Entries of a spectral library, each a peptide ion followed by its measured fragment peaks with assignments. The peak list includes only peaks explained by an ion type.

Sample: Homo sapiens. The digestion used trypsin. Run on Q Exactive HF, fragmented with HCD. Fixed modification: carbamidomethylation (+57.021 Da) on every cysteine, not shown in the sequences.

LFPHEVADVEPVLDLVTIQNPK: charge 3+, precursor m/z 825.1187
120.081	130	F immonium
129.102	79	y(1)-H2O
147.113	101	y(1)
169.134	528	internal PV-CO
197.129	443	internal PV
201.123	106	internal VT
226.155	58	y(2)-H2O
227.103	133	internal EP
229.118	139	internal EV
233.165	134	a(2)
235.119	132	internal PH
243.109	95	internal QN
244.166	355	y(2)
261.159	89	b(2)
310.212	120	internal PVL
326.171	59	internal VEP
328.188	56	internal VLD
341.182	121	y(3)-NH3
342.204	67	internal LDL
358.208	427	b(3)
364.162	108	internal PHE
425.239	847	internal VEPV
455.227	62	b(8)²⁺
457.240	61	internal TIQN
463.230	100	internal PHEV
468.256	62	y(4)-H2O
469.239	145	y(4)-NH3
486.267	298	y(4)
534.267	57	internal PHEVA
538.325	89	internal PVLDL
569.285	100	b(10)²⁺
599.351	372	y(5)
617.809	231	b(11)²⁺
624.314	100	b(5)
637.393	73	internal PVLDLV
649.294	167	internal PHEVAD
667.343	75	b(12)²⁺
668.896	77	y(12)²⁺
700.398	999	y(6)
723.381	158	b(6)
781.396	71	b(14)²⁺
794.418	148	b(7)
799.467	727	y(7)
909.446	315	b(8)
912.551	223	y(8)
1008.515	396	b(9)
1027.578	514	y(9)
1137.557	999	b(10)
1140.665	326	y(10)
1239.733	64	y(11)
1333.677	135	b(12)
1336.786	153	y(12)
1561.791	61	b(14)
Confidence: 99%

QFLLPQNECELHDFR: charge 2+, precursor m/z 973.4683
120.081	73	F immonium
175.119	125	y(1)
226.119	81	internal PQ
248.139	167	a(2)
258.124	73	b(2)-H2O
276.134	442	b(2)
322.187	405	y(2)
340.161	56	internal PQN
371.208	205	b(3)-H2O
372.192	142	b(3)-NH3
389.218	779	b(3)
437.215	54	y(3)
484.291	68	b(4)-H2O
502.302	53	b(4)
574.273	94	y(4)
581.340	203	b(5)-H2O
687.356	88	y(5)
722.817	308	y(11)²⁺
816.392	47	y(6)
964.459	59	p-H2O²⁺
964.959	120	p-NH3²⁺
976.427	95	y(7)
1105.468	65	y(8)
1219.521	108	y(9)
1444.627	999	y(11)
1557.712	108	y(12)
Confidence: 99%

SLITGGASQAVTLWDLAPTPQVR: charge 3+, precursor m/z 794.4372
159.092	198	W immonium
171.113	37	internal AV
173.129	99	a(2)
175.119	46	y(1)
187.144	44	internal IT-CO
199.108	35	internal PT
201.123	185	b(2)
215.139	70	internal IT
226.118	22	internal PQ
229.118	21	internal DL
250.153	21	y(4)²⁺
287.135	18	internal ASQ
302.114	98	internal WD
314.207	58	b(3)
349.203	70	y(6)²⁺
415.198	75	internal LWD
415.254	38	b(4)
482.271	47	y(4)-NH3
499.298	159	y(4)
516.246	58	internal TLWD
582.326	39	b(7)-H2O
600.340	60	b(7)
679.388	43	y(6)-H2O
697.399	999	y(6)
768.436	262	y(7)
815.427	26	b(9)
868.451	61	b(10)-H2O
881.520	128	y(8)
886.463	72	b(10)
967.522	28	b(11)-H2O
985.533	43	b(11)
996.546	127	y(9)
1068.568	52	b(12)-H2O
1086.585	33	b(12)
1181.659	30	b(13)-H2O
1182.630	106	y(10)
1199.660	23	b(13)
1295.718	18	y(11)
1396.754	23	y(12)
Confidence: 99%

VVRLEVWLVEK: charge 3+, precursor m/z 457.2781
129.102	551	y(1)-H2O
130.086	280	y(1)-NH3
147.113	536	y(1)
159.092	999	W immonium
171.149	196	a(2)
258.145	470	y(2)-H2O
276.155	448	y(2)
355.245	115	b(3)
375.223	423	y(3)
399.237	129	internal RLE
488.309	432	y(4)
498.303	172	b(8)²⁺
569.377	211	a(5)
586.344	101	y(9)²⁺
597.371	836	b(5)
635.878	172	y(10)²⁺
668.445	158	a(6)
674.385	204	y(5)
696.440	487	b(6)
773.451	425	y(6)
774.453	425	y(6) 13C
882.518	131	b(7)
Confidence: 99%

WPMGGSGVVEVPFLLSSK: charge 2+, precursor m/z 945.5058
129.103	179	y(1)-H2O
130.086	89	y(1)-NH3
147.113	165	y(1)
159.092	236	W immonium
201.105	76	internal PM-CO
217.134	71	internal PF-CO
229.101	89	internal PM
234.144	197	y(2)
245.129	155	internal PF
256.144	138	a(2)
284.139	191	b(2)
321.177	451	y(3)
343.142	69	internal PMGG
358.211	192	internal PFL
415.180	210	b(3)
434.260	275	y(4)
547.344	112	y(5)
558.327	74	internal PFLLS
694.415	73	y(6)
772.344	75	b(8)
773.453	67	y(7)-H2O
791.466	999	y(7)
852.458	225	y(17)²⁺
890.536	175	y(8)
936.982	157	p-NH3²⁺
1000.448	117	b(10)
1019.576	271	y(9)
1099.524	263	b(11)
1118.650	307	y(10)
1217.709	58	y(11)
1274.733	108	y(12)
1343.648	104	b(13)
1361.763	82	y(13)
1418.785	69	y(14)
1475.817	194	y(15)
1606.844	129	y(16)
Confidence: 90%